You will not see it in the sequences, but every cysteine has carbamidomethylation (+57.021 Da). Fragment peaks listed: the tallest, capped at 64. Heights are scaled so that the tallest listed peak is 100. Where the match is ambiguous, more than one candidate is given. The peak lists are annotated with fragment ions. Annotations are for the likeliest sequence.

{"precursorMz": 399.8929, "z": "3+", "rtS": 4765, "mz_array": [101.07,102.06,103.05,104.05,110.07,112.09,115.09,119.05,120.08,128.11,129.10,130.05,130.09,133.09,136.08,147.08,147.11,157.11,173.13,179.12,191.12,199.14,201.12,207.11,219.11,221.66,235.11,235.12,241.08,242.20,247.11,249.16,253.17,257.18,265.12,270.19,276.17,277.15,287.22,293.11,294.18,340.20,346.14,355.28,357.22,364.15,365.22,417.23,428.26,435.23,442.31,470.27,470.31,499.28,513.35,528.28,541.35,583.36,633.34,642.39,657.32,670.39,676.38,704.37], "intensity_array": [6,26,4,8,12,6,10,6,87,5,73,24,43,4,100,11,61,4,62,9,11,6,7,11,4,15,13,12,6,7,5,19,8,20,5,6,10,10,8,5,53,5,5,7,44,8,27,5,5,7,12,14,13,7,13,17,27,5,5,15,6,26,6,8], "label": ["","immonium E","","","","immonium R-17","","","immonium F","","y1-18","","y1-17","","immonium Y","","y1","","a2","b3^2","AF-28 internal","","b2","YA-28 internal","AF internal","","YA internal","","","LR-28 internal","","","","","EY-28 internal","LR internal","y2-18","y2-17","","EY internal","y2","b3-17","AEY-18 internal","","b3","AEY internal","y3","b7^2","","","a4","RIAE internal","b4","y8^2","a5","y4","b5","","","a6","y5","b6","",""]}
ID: SLRIAEYAFK [0.99]
Monoisotopic mass: 1196.6554 Da
Explained intensity: 78%
Bonds covered: 8 of 9
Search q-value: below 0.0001
Source protein: Isocitrate dehydrogenase [NAD] subunit gamma 1, mitochondrial (Idh3g, P70404)
Protein positions: 197-206
Neutral mass: 1196.657 Da
Residues whose order the peaks leave open: S1-L2

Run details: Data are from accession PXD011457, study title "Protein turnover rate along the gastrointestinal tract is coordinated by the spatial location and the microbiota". The specimen is from Mus musculus. Sample details: fraction: SAX fraction pH 11. Protease used: trypsin. Acquired with HCD fragmentation.